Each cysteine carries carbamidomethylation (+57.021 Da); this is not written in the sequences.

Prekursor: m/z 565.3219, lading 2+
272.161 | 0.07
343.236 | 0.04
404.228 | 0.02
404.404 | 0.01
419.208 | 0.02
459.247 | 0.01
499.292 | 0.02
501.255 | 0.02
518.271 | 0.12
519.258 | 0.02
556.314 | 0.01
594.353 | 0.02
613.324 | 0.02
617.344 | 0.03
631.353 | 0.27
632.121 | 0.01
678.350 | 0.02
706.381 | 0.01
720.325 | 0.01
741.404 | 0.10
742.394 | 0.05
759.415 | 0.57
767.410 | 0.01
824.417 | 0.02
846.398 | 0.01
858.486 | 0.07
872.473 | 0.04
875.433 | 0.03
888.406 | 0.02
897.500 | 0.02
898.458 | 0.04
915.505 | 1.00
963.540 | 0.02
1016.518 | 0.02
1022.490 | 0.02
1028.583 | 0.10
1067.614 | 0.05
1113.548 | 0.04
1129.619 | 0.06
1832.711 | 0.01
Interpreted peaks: 272.161 (b3), 404.228 (y4), 499.292 (b5), 518.271 (y5), 556.314 (p-H2O++), 631.353 (y6), 741.404 (y7-H2O), 742.394 (y7-NH3), 759.415 (y7), 858.486 (y8), 897.500 (y9-H2O), 915.505 (y9), 1028.583 (y10)
Rank 1: TIGVQLNTGAR [0.99]
Modified residues: none
Molecular formula: C47H84N16O16
Calculated mass: 1128.6251 Da
Bond coverage: 7 of 10
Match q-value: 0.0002
Observed mass: 1128.629 Da
Cleavage: one end was not made by the enzyme
Stretches of unproven order: T8-R11

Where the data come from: Taxon: Phytophthora nicotianae. Recorded for this sample: material: zoospore flagella membrane fraction; time: zoospore stage; medium: V8 liquid medium, then 2% water agar for 7 days, zoospores released in water; extract: membrane-enriched (Mem-PER), SDS-PAGE gel band in-gel tryptic digest. Proteins were subjected to digestion with trypsin. Recorded on timsTOF Pro.